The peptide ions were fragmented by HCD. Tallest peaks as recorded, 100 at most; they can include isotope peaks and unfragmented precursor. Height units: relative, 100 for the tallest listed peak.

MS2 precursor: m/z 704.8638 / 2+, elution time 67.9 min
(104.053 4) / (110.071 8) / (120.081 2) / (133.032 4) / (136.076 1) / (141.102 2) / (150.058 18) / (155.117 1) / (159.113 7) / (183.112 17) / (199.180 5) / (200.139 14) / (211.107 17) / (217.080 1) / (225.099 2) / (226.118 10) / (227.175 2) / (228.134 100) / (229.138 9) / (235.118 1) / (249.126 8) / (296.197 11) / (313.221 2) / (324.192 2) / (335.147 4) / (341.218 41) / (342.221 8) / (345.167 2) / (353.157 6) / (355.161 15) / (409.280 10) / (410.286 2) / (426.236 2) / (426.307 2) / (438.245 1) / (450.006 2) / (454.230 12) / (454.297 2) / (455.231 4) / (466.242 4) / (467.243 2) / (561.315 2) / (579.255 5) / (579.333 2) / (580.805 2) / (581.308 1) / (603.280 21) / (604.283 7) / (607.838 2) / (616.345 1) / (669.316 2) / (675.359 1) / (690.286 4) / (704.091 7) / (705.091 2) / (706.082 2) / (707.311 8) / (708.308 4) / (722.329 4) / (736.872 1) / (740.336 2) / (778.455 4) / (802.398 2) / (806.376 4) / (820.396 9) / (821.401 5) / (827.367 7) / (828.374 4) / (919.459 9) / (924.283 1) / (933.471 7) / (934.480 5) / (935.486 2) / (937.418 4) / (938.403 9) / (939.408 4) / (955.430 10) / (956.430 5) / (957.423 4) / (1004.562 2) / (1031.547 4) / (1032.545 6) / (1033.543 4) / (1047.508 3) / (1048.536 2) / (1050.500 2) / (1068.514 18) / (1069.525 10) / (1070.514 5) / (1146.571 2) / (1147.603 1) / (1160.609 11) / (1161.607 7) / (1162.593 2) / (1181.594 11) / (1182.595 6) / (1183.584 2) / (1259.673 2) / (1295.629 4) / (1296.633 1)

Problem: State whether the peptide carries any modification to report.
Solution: The answer is no.

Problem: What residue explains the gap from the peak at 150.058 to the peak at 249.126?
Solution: The gap amounts to 99.068; the matching residue is valine (V) at residue mass 99.068.

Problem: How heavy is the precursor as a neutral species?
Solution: It comes to 1407.713 Da, via (m/z − 1.00728) × 2.

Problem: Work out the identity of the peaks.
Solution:
104.05: imm M
110.07: imm H
150.06: y1
199.18: internal LL-28
200.14: a2
211.11: b2-17
225.10: internal SH
226.12: internal PQ
227.18: internal LL
228.13: b2
229.14: b2 M+1
235.12: internal HP
249.13: y2
313.22: a3
324.19: b3-17
335.15: internal QSH-18
341.22: b3
342.22: b3 M+1
353.16: internal QSH
355.16: internal PQE
426.31: a4
454.23: internal PQEV
454.30: b4
455.23: internal PQEV M+1
466.24: internal LQSH
467.24: internal LQSH M+1
580.81: b10^2
581.31: b10^2 M+1
603.28: y5
604.28: y5 M+1
722.33: y6-18
740.34: y6
827.37: y7
828.37: y7 M+1
937.42: y8-18
938.40: y8-17
939.41: y8-17 M+1
955.43: y8
956.43: y8 M+1
1050.50: y9-18
1068.51: y9
1069.53: y9 M+1
1160.61: b10
1161.61: b10 M+1
1181.59: y10
1182.60: y10 M+1
1259.67: b11
1295.63: y11
1296.63: y11 M+1

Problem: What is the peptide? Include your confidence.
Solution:
1) LNLLQSHPQEVM, 0.99

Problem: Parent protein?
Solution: Glutaminyl-peptide cyclotransferase-like protein (QPCTL, Q9NXS2), residues 302 to 313.

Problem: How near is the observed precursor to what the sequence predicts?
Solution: Calculated m/z: 704.8663; error: -3.5 ppm.

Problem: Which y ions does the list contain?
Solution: y1, y2, y5, y6, y7, y8, y9, y10 and y11.